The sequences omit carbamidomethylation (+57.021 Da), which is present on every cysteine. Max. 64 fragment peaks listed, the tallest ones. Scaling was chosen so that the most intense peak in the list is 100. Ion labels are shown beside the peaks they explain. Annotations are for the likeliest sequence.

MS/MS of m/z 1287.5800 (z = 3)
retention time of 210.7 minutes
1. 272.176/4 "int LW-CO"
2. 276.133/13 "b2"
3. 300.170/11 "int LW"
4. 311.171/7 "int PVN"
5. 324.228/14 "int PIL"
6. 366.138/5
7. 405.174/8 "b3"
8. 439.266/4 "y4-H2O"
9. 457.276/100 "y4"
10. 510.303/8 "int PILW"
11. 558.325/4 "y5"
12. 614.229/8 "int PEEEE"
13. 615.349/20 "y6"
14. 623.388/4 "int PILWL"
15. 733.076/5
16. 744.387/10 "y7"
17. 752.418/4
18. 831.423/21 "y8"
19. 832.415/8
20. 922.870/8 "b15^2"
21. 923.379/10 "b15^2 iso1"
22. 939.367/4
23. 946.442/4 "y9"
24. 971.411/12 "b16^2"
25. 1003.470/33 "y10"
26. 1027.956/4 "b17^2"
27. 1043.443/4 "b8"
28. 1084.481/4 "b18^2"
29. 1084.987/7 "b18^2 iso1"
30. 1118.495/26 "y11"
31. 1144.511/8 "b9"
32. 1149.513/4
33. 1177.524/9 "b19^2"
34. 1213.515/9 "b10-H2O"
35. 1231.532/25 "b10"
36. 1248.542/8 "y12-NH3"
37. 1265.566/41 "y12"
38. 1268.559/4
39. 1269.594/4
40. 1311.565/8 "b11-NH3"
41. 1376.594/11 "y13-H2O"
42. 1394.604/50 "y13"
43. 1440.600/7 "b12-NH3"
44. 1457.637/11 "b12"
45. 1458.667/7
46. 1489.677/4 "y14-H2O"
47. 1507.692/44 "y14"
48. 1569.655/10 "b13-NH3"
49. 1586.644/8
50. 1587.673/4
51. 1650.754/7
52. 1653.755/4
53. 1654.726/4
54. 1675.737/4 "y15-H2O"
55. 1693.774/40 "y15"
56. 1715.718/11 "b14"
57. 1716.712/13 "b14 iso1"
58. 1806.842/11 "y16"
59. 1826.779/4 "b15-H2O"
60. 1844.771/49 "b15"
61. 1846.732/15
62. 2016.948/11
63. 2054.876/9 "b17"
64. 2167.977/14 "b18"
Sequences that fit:
* FQELSWDHTSPEEEEPILWLEFDGDSEGTPVNK 0.99
Precursor mass error: -5.1 ppm
Matched intensity: 88%
Bond coverage: 22 of 32
Protein: FERM domain-containing protein 8 (FRMD8, Q9BZ67)
Location: 317-349
Observed mass: 3859.718 Da
Order taken from the database: F1-Q2, L4-H8, P11-E12, P30-K33

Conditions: Sample origin: Homo sapiens. Sample details: strain: OVISE; material: cultured cells; genotype: ARID1A mutant with tet-inducible wild-type ARID1A; treatment: doxycycline (ARID1A induction); dose: 1 µg/ml; time: 96 h; medium: RPMI 1640 with 10% fetal calf serum. Digestion protease: trypsin. Fragmentation was carried out by HCD.